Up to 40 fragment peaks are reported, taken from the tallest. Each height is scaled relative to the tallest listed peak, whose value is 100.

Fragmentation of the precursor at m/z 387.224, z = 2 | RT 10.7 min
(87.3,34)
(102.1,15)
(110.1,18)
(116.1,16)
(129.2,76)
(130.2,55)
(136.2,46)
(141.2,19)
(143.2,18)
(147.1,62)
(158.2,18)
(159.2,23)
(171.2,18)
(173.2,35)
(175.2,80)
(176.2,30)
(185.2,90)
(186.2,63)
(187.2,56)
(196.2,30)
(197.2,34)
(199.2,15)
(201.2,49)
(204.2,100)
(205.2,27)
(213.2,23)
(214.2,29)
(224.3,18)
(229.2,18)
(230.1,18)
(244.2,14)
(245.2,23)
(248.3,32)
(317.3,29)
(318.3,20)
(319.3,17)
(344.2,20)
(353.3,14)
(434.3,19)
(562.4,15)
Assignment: LVEDIGK - 95%
Mods: none | Molecular formula: C34H60N8O12 | Calculated monoisotopic mass: 772.4331 Da | Explained intensity: 28% | Backbone bonds with an ion: 4 of 6 | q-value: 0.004 | Protein: glutamate dehydrogenase [NAD(P)(+)] (409253, A0A7M7ILW7) | Protein positions: 78-84 | Species: Apis mellifera | Observed mass: 772.433 Da | Residues the ladder does not order: L1-V2, E3-D4
Peaks accounted for:
| m/z | ion |
|---|---|
| 129.2 | y1-H2O+ |
| 147.1 | y1+ |
| 185.2 | a2+ |
| 204.2 | y2+ |
| 213.2 | b2+ |
| 317.3 | y3+ |

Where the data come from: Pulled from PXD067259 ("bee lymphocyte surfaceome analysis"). The sample material stems from Apis mellifera. The sample: material: hemocytes; extract: cell-surface tryptic shaving peptides. Digestion of the proteins employed trypsin. Tandem mass spectra were obtained on Orbitrap Exploris 240 by means of HCD fragmentation. Fragments were measured at unit resolution, so match them within 0.5 m/z.